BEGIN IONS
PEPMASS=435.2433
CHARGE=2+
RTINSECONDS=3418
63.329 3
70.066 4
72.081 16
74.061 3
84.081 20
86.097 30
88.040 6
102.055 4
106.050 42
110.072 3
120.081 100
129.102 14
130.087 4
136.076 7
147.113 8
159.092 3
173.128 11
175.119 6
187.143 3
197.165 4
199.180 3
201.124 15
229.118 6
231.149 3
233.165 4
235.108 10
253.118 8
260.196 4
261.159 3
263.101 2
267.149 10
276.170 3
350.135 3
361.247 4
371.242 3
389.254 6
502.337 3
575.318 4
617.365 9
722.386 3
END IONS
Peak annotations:
106.050 y1 +S
253.118 y2 +F
276.170 b2 +KF
389.254 b3 +I
502.337 b4 +L
617.365 b5 +D
88.040 y1-H2O
235.108 y2-H2O
350.135 y3-H2O
371.242 b3-H2O
201.124 internal-LD-CO
229.118 internal-LD
233.165 internal-FI-CO
261.159 internal-FI
263.101 internal-DF
84.081 K-NH3 immonium
86.097 L/I immonium
120.081 F immonium
Peptide call: KFILDFS - 99%
PTMs: none; Formula: C43H64N8O11; Precursor mass error: +3.0 ppm; Cleavages seen: 5 of 6; Source protein: Enoyl-[acyl-carrier-protein] reductase, mitochondrial (PSYICH_LOCUS9753, A0A9P0CZT5); Residues: 356-362; Species: Psylliodes chrysocephalus

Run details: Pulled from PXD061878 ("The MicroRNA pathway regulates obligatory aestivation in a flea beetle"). The sample material stems from Psylliodes chrysocephalus. enzyme=trypsin. For these measurements the instrument was Q Exactive and fragmentation was done by HCD.